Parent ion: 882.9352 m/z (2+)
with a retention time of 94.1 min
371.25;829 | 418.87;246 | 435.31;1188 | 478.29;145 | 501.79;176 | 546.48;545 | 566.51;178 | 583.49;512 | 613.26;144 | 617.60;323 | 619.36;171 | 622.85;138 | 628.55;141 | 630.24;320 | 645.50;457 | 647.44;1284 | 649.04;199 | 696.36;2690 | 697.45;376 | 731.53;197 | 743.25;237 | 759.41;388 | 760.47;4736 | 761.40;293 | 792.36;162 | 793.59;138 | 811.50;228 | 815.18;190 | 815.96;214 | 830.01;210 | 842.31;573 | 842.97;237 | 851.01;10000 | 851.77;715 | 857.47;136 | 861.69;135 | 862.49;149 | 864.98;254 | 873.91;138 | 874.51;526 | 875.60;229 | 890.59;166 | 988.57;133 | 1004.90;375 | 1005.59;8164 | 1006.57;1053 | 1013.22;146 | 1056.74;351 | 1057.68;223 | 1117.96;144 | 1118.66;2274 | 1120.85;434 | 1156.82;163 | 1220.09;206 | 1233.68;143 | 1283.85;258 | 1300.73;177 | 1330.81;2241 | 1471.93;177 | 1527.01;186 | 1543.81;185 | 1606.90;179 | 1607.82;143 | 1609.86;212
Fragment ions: 435.31 = y3; 546.48 = b3; 617.60 = a4; 645.50 = b4; 647.44 = y5; 759.41 = b5; 760.47 = y6; 761.40 = y6 isotope; 890.59 = b6; 1005.59 = b7; 1006.57 = y8; 1118.66 = b8; 1330.81 = b10
Peptide: (+229.16)-GMQVNMDIPDM(+15.99)LR
Match probability: 99%
PTMs: a TMT 6/10/11-plex tag on the N-terminus and oxidation on M11 | Molecular formula: C70[13C]4H126N19[15N]O23S3 | Intensity explained: 48% | Backbone bonds with an ion: 7 of 12 | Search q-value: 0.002 | Source protein: Nebulette (Nebl, B7ZCI2) | Species: Mus musculus | Observed mass: 1763.856 Da | Residues the ladder does not order: G1-Q3, P9-D10, M11-R13

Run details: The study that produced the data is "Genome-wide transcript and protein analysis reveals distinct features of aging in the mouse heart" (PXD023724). Organism(s): Mus musculus. Cross-sectional aging study of hearts from genetically diverse Diversity Outbred mice at 6, 12 and 18 months of age, combining transcriptome and TMT proteome data to find age-related changes and genetic loci modulating them. Ten mice of mixed age and sex were labelled per TMT 10-plex batch, and each batch was fractionated. Whole hearts lysed in SDS buffer, reduced/alkylated, methanol/chloroform precipitated, Lys-C/trypsin digested, TMT 10-plex labelled, basic reversed-phase fractionated into 24 fractions, LC-MS/MS on Orbitrap Fusion. Recorded for this sample: strain: Diversity Outbred; material: heart; mixed in run: 10 mice of ages 6, 12 and 18 months, both sexes. Digestion protease: trypsin. Instrument: Orbitrap Fusion (fragmentation by CID). Low-resolution MS/MS; allow 0.5 m/z on fragment masses.